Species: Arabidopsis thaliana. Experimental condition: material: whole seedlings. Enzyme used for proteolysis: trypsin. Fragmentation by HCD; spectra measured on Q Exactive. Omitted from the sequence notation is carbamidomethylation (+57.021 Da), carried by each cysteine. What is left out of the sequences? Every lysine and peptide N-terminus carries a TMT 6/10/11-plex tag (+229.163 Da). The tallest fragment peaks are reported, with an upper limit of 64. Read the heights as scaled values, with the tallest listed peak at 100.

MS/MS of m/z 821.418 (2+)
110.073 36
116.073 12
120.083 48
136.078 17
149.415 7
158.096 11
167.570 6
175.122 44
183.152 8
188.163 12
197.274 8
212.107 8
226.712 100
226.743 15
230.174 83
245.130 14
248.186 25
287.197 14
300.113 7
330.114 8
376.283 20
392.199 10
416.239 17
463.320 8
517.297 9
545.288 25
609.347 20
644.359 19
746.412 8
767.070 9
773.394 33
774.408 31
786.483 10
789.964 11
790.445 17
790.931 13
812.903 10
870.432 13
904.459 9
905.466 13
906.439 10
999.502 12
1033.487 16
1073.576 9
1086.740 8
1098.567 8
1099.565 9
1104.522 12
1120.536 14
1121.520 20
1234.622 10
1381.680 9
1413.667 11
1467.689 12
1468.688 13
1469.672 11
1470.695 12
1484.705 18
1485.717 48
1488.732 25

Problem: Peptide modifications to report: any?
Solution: No, none.

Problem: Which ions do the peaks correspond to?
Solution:
175.122,y1
609.347,y5
287.197,b1
416.239,b2
545.288,b3
644.359,b4
773.394,b5
904.459,b6
1033.487,b7
1120.536,b8
1467.689,b11
158.096,y1-NH3
245.130,y2-NH3
392.199,y3-NH3
517.297,a3
812.903,p-NH3^2+
120.083,imm F
230.174,cleaved tag
774.408,b5 M+1
1468.688,b11 M+1
1469.672,b11 M+2
1470.695,b11 M+3

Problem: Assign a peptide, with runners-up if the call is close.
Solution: GEEVEMESLFSR (prob. 0.99)

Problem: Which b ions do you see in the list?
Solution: b1, b2, b3, b4, b5, b6, b7, b8 and b11.

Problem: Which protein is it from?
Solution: Protein LUTEIN DEFICIENT 5, chloroplastic (CYP97A3, Q93VK5), residues 238 to 249; it is shared, with other genes numbering 1.

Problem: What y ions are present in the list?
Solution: y1 and y5.